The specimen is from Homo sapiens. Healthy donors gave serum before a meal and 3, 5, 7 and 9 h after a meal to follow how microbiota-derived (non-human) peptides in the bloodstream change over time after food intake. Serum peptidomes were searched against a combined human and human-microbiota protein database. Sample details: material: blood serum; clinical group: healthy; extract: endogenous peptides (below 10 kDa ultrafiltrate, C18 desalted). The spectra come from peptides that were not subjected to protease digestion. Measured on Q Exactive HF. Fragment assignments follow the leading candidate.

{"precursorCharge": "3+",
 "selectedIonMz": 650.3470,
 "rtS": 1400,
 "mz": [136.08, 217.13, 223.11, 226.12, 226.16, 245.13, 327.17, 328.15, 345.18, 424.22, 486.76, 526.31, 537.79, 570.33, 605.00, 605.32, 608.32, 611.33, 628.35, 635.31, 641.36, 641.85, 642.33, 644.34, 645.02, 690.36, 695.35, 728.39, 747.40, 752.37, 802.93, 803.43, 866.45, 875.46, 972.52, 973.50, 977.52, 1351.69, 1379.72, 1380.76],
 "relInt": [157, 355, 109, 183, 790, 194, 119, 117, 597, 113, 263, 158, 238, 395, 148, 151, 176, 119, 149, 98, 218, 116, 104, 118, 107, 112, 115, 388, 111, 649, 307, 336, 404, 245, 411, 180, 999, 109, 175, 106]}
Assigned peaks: {"345.18": "y3+", "570.33": "y5+", "641.36": "y6+", "728.39": "y7+", "875.46": "y8+", "972.52": "y9+", "486.76": "y9++", "608.32": "b6+", "695.35": "b7+", "752.37": "b8+", "977.52": "b10+", "537.79": "b11++", "611.33": "b12++", "1379.72": "b14+", "690.36": "b14++", "802.93": "b16++", "327.17": "y3-H2O+", "328.15": "y3-NH3+", "644.34": "precursor-H2O+++", "217.13": "internal PF-CO", "226.12": "internal PQ", "245.13": "internal PF", "628.35": "internal PKPFSA", "803.43": "b16++ iso1"}
Interpretation: [Gln->pyro-Glu]-QSGPVRSGPKPFSAPKPQT
Posterior probability: 0.99
PTMs: cyclisation to pyroglutamate on the N-terminus
Calculated monoisotopic mass: 1948.0167 Da
Intensity explained: 70%
Cleavages seen: 9 of 18
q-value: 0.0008
Organism: Homo sapiens
Order not fixed by the main ion series: Q1-R6, P9-K10, P15-K16, P17-T19